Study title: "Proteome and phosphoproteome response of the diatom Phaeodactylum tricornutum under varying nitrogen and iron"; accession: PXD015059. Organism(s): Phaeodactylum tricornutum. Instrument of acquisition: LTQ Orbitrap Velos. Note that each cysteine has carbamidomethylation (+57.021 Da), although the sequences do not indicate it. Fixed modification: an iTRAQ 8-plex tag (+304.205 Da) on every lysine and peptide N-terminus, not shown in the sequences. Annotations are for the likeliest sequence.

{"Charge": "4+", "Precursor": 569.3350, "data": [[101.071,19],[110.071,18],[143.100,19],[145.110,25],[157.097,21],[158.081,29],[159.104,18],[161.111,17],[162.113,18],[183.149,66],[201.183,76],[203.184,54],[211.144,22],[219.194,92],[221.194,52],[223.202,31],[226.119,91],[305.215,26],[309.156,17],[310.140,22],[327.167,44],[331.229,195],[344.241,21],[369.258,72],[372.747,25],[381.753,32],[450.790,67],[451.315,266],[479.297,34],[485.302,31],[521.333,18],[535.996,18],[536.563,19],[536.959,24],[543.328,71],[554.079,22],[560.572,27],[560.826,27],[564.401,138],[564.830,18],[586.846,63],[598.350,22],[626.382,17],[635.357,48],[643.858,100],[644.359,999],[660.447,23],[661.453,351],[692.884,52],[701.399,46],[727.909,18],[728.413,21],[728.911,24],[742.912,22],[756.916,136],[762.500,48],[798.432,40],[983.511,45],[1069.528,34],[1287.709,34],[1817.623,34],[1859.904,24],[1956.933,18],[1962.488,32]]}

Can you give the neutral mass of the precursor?
In daltons, 2273.311, from (m/z − 1.00728) × 4.

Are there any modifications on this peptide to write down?
Modifications to report: none.

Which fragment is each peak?
Imm-Q = 101.071; int PL-CO = 183.149; int PL = 211.144; int PQ = 226.119; whole tag = 305.215; int PQT-H2O = 309.156; int PQT = 327.167; y3++ = 331.229; b1++ = 369.258; y4-H2O++ = 372.747; y4++ = 381.753; b2++ = 450.790; y1 = 451.315; b3++ = 479.297; y6-H2O++ = 485.302; b4++ = 543.328; y2 = 564.401; prec-H2O++++ = 564.830; b5++ = 586.846; b6-H2O++ = 635.357; b6++ = 644.359; y3 = 661.453; b7++ = 692.884; b8++ = 756.916; y4 = 762.500; b9-H2O++ = 798.432; b6 = 1287.709

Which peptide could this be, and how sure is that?
KYGQSDPQTPLK
P(correct): 0.99